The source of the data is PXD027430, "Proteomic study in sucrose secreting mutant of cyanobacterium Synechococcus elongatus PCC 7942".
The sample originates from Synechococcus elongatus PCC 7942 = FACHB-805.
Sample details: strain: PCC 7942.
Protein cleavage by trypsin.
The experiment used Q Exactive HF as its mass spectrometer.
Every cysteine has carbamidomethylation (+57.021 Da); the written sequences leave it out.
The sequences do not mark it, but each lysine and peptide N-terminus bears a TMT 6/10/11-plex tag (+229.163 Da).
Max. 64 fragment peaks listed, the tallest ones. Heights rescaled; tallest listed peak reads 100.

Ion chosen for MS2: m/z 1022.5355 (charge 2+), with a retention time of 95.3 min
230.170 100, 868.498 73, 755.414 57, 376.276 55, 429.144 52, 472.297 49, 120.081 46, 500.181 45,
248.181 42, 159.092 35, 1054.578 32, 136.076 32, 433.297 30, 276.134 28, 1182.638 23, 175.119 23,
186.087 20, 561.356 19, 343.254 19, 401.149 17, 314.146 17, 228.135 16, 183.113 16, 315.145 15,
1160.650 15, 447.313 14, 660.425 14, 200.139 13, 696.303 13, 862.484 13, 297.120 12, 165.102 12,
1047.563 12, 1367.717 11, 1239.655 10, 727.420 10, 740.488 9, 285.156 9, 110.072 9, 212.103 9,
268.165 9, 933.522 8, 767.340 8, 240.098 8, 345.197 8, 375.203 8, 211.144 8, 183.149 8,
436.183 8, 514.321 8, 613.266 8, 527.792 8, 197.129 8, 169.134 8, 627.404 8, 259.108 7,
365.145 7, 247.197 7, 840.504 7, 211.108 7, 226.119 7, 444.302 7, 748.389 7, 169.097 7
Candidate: LEPGEIWQGQQVFQVG
Estimated probability: 99%
Modified residues: only the fixed ones | Theoretical neutral mass: 2043.0628 Da | Matched intensity: 42% | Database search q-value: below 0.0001
Identified fragments:
- 343.254: b1
- 472.297: b2
- 755.414: b5
- 868.498: b6
- 1054.578: b7
- 1182.638: b8
- 1239.655: b9
- 1367.717: b10
- 285.156: y3-H2O
- 444.302: a2
- 727.420: a5
- 840.504: a6
- 314.146: internal-QGQ
- 375.203: internal-QVF
- 120.081: F immonium
- 159.092: W immonium
- 230.170: tag ion